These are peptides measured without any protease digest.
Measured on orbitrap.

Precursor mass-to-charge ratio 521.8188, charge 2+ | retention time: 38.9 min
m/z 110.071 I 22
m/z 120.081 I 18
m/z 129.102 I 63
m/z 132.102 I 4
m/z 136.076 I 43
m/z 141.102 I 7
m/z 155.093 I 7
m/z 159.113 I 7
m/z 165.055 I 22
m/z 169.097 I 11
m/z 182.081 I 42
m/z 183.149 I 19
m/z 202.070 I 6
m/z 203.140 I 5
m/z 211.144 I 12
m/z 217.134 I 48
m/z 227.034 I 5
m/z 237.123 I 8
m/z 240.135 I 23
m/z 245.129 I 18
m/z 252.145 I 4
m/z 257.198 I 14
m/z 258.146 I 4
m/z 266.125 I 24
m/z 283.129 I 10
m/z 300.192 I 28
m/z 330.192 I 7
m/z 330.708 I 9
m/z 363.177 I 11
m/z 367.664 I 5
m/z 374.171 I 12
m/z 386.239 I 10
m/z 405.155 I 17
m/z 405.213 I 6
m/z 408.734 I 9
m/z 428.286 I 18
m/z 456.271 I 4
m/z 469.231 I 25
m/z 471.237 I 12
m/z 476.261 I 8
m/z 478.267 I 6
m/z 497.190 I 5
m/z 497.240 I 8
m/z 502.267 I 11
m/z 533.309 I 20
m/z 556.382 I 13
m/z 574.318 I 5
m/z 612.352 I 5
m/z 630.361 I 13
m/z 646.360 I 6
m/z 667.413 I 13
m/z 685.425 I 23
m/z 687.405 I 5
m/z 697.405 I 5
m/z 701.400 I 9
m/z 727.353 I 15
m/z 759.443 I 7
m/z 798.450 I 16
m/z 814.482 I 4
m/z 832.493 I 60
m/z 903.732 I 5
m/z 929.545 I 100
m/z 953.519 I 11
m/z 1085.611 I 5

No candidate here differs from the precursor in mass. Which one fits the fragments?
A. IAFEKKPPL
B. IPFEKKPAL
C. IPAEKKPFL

It's B: IPFEKKPAL.

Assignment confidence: high
Annotation:
imm(F) 120.081
y1 132.102
a2 183.149
y2 203.140
b2 211.144
y3 300.192
PFE internal 374.171
EKK internal 386.239
FEK internal 405.213
y4 428.286
b8++ 456.271
PFEK internal 502.267
FEKK internal 533.309
y5 556.382
PFEKK internal 630.361
y6-H2O 667.413
y6 685.425
y7-H2O 814.482
y7 832.493
y8 929.545